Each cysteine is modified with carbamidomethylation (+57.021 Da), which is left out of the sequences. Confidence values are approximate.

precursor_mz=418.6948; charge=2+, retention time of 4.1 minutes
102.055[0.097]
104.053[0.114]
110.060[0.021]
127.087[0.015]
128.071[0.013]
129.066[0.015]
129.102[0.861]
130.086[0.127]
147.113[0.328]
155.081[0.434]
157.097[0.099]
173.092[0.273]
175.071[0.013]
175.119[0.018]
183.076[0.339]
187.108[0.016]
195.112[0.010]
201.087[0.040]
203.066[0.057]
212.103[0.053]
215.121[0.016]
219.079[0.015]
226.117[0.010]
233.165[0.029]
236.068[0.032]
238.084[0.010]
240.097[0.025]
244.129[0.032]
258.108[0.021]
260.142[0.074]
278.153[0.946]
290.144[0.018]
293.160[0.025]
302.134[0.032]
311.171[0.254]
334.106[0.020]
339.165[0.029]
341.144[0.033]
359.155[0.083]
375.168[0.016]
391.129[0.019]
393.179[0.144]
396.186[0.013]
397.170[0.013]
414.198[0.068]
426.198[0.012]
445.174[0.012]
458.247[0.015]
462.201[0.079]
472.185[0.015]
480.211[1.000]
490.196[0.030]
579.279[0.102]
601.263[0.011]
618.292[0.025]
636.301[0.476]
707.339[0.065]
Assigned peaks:
y(1) +K 147.113
y(2) +M 278.153
y(3) +D 393.179
y(4) +S 480.211
y(5) +V 579.279
y(5) 2+ 290.144
y(6) +G 636.301
y(7) +A 707.339
b(2) +EA 201.087
b(3) +G 258.108
y(1)-H2O 129.102
y(1)-NH3 130.086
y(2)-H2O 260.142
y(3)-H2O 375.168
y(4)-H2O 462.201
y(6)-H2O 618.292
b(2)-H2O 183.076
b(3)-H2O 240.097
b(4)-H2O 339.165
b(5)-H2O 426.198
a(1) 102.055
a(2) 173.092
internal AG 129.066
internal GV 157.097
internal SD-CO 175.071
internal VS 187.108
internal SD 203.066
internal GVS-H2O 226.117
internal GVS 244.129
internal VSD 302.134
internal SDM 334.106
internal GVSD 359.155
M immonium 104.053
Proposed sequence: EAGVSDMK, probability 0.99
Theoretical neutral mass: 835.3746 Da; Error: +0.6 ppm; Share of listed intensity explained: 83%; Bond coverage: 7 of 7; Precursor neutral mass: 835.375 Da; Order taken from the database: none

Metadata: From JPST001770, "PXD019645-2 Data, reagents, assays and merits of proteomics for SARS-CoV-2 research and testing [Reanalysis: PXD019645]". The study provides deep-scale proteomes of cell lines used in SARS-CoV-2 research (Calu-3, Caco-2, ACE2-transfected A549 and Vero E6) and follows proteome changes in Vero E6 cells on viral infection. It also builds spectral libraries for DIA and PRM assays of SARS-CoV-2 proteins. Digestion of the proteins employed trypsin. Instrument = Orbitrap Fusion Lumos.